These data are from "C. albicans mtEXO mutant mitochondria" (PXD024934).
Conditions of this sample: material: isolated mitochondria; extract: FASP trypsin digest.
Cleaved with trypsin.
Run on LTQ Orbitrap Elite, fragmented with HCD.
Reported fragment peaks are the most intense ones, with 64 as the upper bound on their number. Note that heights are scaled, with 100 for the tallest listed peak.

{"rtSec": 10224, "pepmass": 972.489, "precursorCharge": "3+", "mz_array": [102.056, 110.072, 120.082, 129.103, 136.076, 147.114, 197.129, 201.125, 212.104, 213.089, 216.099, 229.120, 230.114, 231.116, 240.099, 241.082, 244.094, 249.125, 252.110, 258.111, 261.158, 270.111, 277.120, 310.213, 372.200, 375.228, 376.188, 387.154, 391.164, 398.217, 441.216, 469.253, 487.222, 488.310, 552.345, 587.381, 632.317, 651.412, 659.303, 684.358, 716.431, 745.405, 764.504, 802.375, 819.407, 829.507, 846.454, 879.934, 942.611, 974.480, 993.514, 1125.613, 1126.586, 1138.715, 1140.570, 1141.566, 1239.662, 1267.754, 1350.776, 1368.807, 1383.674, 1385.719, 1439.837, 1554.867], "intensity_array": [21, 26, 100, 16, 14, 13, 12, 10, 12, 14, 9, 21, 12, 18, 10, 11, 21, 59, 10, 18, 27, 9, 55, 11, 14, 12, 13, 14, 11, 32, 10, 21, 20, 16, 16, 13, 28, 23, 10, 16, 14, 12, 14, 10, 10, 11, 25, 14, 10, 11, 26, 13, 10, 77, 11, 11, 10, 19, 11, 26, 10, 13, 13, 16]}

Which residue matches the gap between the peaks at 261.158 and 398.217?
The residue matching the gap of 137.059 is histidine (H), residue mass 137.059.

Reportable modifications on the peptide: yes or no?
None to report.

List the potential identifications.
QEEIYRPLINEFNEFFTIYAHNK
ID confidence: confident, 99%

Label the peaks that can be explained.
  102.06 E immonium
  110.07 H immonium
  120.08 F immonium
  129.10 y1-H2O+
  136.08 Y immonium
  147.11 y1+
  216.10 internal NE-CO
  230.11 a2+
  231.12 internal FT-H2O
  240.10 b2-H2O+
  241.08 b2-NH3+
  244.09 internal NE
  249.13 internal FT
  252.11 internal HN
  258.11 b2+
  261.16 y2+
  387.15 b3+
  391.16 internal NEF
  398.22 y3+
  469.25 y4+
  632.32 y5+
  684.36 b11-H2O++
  745.41 y6+
  802.38 b6-NH3+
  819.41 b6+
  846.45 y7+
  879.93 b14-NH3++
  993.51 y8+
  1125.61 b9-NH3+
  1383.67 y11+
  1385.72 b11+
Likely also present: EFLDATEPVLLEVIVEK [z=2] - b2+ 277.12, y3+ 375.23, y4+ 488.31, y5+ 587.38, y7+ 829.51, y10+ 1138.72, y11+ 1267.75, y12+ 1368.81, y13+ 1439.84, y14+ 1554.87